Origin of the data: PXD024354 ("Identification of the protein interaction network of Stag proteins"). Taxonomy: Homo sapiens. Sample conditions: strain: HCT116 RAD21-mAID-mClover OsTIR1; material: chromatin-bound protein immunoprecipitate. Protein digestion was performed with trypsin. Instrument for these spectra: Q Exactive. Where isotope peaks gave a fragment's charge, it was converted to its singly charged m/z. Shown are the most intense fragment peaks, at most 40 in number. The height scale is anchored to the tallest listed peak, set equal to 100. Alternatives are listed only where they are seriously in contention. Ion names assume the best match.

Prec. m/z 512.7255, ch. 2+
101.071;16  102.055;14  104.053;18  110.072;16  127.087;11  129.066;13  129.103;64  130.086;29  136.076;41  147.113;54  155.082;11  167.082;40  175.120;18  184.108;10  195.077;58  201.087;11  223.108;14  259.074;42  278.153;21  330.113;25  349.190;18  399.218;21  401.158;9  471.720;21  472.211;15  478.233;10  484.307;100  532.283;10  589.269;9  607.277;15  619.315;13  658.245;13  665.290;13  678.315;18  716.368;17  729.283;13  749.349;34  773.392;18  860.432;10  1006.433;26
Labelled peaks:
ion	m/z
y(1)-H2O	129.103
y(1)	147.113
b(2)-NH3	259.074
y(7)	749.349
y(1)-NH3	130.086
b(3)-NH3	330.113
y(2)	278.153
immonium M	104.053
y(6)	678.315
y(3)	349.190
a(1)	101.071
y(5)	607.277
immonium E	102.055
b(7)-H2O	729.283
b(6)-H2O	658.245
y(4)	478.233
y(5)-H2O	589.269
Suggested sequence: QM[+15.9949]AAEEAMK
Confidence in the match: almost certain, 99%
Not ruled out: none in contention
Calculated mass: 1023.4365 Da | Explained intensity: 44% | Bonds covered: 7 of 8 | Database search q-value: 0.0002 | Precursor neutral mass: 1023.436 Da